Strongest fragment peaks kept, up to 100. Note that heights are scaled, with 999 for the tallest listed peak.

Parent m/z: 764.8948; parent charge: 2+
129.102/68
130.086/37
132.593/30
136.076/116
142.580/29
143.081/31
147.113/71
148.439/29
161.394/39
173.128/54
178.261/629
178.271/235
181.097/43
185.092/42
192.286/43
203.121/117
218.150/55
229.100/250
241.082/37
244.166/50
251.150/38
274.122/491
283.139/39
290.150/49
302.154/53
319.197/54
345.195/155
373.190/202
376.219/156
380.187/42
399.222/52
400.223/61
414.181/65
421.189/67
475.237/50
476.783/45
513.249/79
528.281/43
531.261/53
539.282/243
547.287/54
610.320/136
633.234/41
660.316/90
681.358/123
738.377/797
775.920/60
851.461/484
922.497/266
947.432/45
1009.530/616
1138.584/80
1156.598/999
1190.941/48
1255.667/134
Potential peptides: {"AAMVFSALGAAYGTAK": "almost certain"}
PTMs: none; Formula: C69H109N17O20S; Mass error: -0.3 ppm; Protein: V-type proton ATPase proteolipid subunit (ATP6V0C, A0A096NL63); Position in protein: 21-36; Precursor neutral mass: 1527.775 Da; Peptide ends: one end was not made by the enzyme; Order taken from the database: none
Annotation: 129.102 -> y1-H2O, 130.086 -> y1-NH3, 136.076 -> immonium Y, 143.081 -> b2, 147.113 -> y1, 218.150 -> y2, 274.122 -> b3, 302.154 -> AMV internal, 319.197 -> y3, 345.195 -> a4, 373.190 -> b4, 376.219 -> y4, 539.282 -> y5, 610.320 -> y6, 660.316 -> b7-H2O, 681.358 -> y7, 738.377 -> y8, 851.461 -> y9, 922.497 -> y10, 1009.530 -> y11, 1138.584 -> y12-H2O, 1156.598 -> y12, 1255.667 -> y13

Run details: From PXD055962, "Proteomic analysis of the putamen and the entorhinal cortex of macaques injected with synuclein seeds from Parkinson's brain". Experimental condition: organism: Papio (baboon). Proteolysis: trypsin. For these measurements the instrument was Orbitrap Fusion Lumos and fragmentation was done by HCD.